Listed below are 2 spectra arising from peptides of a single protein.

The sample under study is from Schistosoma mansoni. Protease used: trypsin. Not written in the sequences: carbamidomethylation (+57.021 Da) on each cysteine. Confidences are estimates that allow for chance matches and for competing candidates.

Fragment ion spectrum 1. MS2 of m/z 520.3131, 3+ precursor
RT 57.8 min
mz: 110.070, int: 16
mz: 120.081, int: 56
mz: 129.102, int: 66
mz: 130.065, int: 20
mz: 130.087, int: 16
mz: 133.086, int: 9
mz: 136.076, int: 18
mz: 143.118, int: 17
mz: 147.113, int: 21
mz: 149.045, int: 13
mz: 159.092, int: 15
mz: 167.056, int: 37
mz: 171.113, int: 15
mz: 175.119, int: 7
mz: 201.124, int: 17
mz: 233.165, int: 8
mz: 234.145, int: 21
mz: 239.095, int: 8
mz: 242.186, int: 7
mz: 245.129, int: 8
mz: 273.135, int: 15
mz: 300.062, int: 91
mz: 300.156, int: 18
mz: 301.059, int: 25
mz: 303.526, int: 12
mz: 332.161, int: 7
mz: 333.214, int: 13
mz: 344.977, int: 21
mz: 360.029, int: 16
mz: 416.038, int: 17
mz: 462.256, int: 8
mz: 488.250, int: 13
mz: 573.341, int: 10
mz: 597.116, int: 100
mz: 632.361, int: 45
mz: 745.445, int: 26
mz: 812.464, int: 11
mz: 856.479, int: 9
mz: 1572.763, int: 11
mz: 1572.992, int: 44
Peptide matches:
1) IKSPFIQLGLEVSK | secure, 99%
Annotation: 120.081 -> imm. F, 129.102 -> y1-H2O, 130.087 -> y1-NH3, 147.113 -> y1, 234.145 -> y2, 242.186 -> b2, 300.156 -> internal GLE, 332.161 -> internal SPF, 333.214 -> y3, 462.256 -> y4, 573.341 -> b5, 632.361 -> y6, 745.445 -> y7, 856.479 -> y8-NH3

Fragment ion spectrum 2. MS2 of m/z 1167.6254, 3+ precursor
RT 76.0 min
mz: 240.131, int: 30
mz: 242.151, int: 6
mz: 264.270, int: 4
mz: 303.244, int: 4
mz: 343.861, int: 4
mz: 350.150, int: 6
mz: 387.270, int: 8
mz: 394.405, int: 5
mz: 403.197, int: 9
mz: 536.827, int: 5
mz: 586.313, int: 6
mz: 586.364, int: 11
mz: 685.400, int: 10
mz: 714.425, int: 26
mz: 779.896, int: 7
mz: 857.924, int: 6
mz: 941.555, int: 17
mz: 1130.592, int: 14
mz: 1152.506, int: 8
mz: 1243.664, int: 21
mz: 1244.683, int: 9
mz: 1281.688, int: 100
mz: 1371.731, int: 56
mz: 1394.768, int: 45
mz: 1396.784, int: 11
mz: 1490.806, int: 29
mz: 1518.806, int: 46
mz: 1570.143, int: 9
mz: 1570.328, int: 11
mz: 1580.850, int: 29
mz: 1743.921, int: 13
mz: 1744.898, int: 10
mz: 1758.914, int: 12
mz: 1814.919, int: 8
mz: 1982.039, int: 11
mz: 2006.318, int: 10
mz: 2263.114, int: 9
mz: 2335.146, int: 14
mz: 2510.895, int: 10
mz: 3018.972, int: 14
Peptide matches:
1) VIQSTRPNAYLQFPAAYWIDPQNIQAQLVR | secure, 99%
Annotation: 240.131 -> internal PAA, 242.151 -> internal IQ, 350.150 -> internal YW, 387.270 -> y3, 403.197 -> internal PAAY, 586.364 -> y5, 685.400 -> b6, 714.425 -> y6, 941.555 -> y8, 1130.592 -> b10, 1243.664 -> b11, 1281.688 -> y11, 1371.731 -> b12, 1394.768 -> y12, 1490.806 -> a13, 1518.806 -> b13, 1580.850 -> y13, 1743.921 -> y14

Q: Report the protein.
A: Protein kinase domain-containing protein (A0A3Q0KTA0).

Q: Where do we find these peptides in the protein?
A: IKSPFIQLGLEVSK (256-269), VIQSTRPNAYLQFPAAYWIDPQNIQAQLVR (273-302).

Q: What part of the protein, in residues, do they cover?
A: 44 of 523 residues (8%).